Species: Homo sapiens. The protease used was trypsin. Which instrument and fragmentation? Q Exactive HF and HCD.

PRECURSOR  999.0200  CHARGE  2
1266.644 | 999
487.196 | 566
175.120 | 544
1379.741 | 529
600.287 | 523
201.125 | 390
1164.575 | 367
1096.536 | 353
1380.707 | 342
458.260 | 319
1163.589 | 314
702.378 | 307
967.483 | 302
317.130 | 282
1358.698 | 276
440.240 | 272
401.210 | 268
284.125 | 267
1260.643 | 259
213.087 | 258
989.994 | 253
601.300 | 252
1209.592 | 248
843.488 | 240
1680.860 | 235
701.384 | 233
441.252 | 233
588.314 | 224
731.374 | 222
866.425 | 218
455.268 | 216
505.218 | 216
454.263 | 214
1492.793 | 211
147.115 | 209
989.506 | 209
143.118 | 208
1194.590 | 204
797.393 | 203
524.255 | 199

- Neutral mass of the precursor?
  Neutral mass = 2 × (m/z − 1.00728) = 1996.025 Da.

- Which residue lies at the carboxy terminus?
  The residue is arginine (R).

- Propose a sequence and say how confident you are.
  [Carbamidomethyl]-VC[Carbamidomethyl]STLLGLEEHLNALDR
Match confidence: 0.90
Alternative assignments: nothing close

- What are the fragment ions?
  1266.64: y11 | 487.20: b4-18 | 175.12: y1 | 1379.74: y12 | 600.29: b5-18 | 1096.54: y9 | 967.48: y8 | 317.13: b2 | 989.99: parent-18^2+ | 1680.86: y15 | 701.38: y6 | 588.31: y5 | 731.37: b6 | 1492.79: y13

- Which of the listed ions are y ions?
  y1, y5, y6, y8, y9, y11, y12, y13 and y15.

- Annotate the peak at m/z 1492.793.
  That peak, m/z 1492.793, is y13: the last 13 residues (LLGLEEHLNALDR), charge 1+.

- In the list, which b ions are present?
  b2 and b6.